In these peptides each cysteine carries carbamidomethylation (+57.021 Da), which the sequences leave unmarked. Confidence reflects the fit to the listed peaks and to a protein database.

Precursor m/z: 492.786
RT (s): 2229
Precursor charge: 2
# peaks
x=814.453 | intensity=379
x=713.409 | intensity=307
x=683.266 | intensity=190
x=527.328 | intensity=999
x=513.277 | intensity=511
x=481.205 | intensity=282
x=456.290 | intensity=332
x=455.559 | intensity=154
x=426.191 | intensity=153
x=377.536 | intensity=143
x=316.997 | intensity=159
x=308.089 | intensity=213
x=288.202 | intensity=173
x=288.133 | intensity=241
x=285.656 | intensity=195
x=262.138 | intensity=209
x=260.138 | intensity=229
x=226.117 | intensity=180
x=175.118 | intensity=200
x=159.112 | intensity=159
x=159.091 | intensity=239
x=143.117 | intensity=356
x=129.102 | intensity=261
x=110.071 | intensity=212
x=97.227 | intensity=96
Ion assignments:
m/z 143.117: a2
m/z 159.091: immonium W
m/z 175.118: y1
m/z 260.138: int TW-CO
m/z 288.133: int TW
m/z 288.202: y2
m/z 456.290: y4
m/z 527.328: y5
m/z 713.409: y6
m/z 814.453: y7
Candidate sequences: {"AVTWAAPLR": "very strong"}
Modified residues: none | Monoisotopic mass: 983.5553 Da | Matched intensity: 53% | Bonds covered: 6 of 8 | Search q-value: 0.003 | Protein's organism: Mycolicibacterium smegmatis | Measured neutral mass: 983.557 Da

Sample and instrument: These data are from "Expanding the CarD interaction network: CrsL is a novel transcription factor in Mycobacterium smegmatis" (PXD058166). The biological material was derived from Mycolicibacterium smegmatis. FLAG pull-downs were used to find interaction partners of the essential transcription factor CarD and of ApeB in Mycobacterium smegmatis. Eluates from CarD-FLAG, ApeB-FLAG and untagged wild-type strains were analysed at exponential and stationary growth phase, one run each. Recorded for this sample: material: cells; genotype: ApeB-FLAG; treatment: anhydrotetracycline induction; dose: 10 ng/mL anhydrotetracycline; time: stationary phase (24 h); medium: Middlebrook 7H9 with 0.2% glycerol and 0.05% Tween 80; extract: anti-FLAG immunoprecipitation eluate. Digestion of the proteins employed trypsin. Run on Orbitrap Fusion Lumos, fragmented with HCD.